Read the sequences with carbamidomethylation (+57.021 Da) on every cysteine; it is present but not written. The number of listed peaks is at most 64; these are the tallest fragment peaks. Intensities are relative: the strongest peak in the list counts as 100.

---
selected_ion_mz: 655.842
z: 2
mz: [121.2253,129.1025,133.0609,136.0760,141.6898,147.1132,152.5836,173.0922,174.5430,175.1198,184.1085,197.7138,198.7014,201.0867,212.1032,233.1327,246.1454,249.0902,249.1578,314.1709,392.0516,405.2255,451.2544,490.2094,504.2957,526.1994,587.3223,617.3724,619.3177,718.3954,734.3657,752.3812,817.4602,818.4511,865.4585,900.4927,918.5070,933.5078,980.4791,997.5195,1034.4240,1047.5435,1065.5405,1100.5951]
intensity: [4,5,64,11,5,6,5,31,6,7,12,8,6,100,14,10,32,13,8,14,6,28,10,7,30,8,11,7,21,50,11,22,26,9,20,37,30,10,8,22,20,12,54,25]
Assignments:
mz,ion
133.06,y1
173.09,a2
201.09,b2
246.15,y2
249.09,internal-TM(+15.99)
314.17,b3
405.23,internal-PAHV
504.30,internal-PAHVV
619.32,b6
718.40,b7
817.46,b8
900.49,b9-H2O
918.51,b9
980.48,y9-NH3
997.52,y9
1047.54,b10-H2O
1065.54,b10
Proposed peptide: AELPAHVVTM(+15.99)LN
Est. probability: 0.99
Other contenders: none close
PTMs: oxidation on M10
Chemical formula: C57H95N15O18S
Intensity explained: 68%
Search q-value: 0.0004
Observed mass: 1309.669 Da
Peptide ends: one end was not made by the enzyme
Order not shown by the fragments: A1-E2, P4-H6

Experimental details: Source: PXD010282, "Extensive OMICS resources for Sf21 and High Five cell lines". The study covers Spodoptera frugiperda and Trichoplusia ni. The sample: strain: High Five; material: cells; extract: tryptic peptides, high pH reversed-phase prefractionated; method: MaxQuant Andromeda peak list, HCD FTMS. Enzyme used for proteolysis: trypsin. Note that fragments of known charge are reported as if singly charged.